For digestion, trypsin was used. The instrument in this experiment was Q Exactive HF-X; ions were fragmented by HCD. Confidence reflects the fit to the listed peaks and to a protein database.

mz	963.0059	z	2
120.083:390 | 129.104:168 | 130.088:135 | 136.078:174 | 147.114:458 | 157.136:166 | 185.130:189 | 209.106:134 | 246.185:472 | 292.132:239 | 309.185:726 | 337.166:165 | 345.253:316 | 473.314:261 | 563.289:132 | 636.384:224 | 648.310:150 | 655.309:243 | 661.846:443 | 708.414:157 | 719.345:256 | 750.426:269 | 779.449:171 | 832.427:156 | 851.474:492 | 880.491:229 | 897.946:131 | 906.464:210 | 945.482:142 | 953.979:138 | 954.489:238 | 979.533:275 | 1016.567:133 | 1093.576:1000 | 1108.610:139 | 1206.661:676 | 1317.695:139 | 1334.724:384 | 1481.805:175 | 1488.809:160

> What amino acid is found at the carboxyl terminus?
That is lysine (K).

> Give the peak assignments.
147.114: y1 +K
246.185: y2 +V
345.253: y3 +V
473.314: y4 +Q
636.384: y5 +Y
750.426: y6 +N
851.474: y7 +T
979.533: y8 +Q
1093.576: y9 +N
1206.661: y10 +L
1334.724: y11 +Q
1481.805: y12 +F
906.464: y16++
185.130: b2 +IA
719.345: b7
832.427: b8 +L
129.104: y1-H2O
130.088: y1-NH3
1317.695: y11-NH3
897.946: y16-NH3++
157.136: a2
954.489: precursor-NH3++
292.132: internal-YQ
120.083: imm. F
136.078: imm. Y

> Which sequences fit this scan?
IAN[Deamidated]GSFQLNQTNYQVVK (0.95)

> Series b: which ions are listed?
b2, b7 and b8.

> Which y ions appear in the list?
y1, y2, y3, y4, y5, y6, y7, y8, y9, y10, y11, y12 and y16.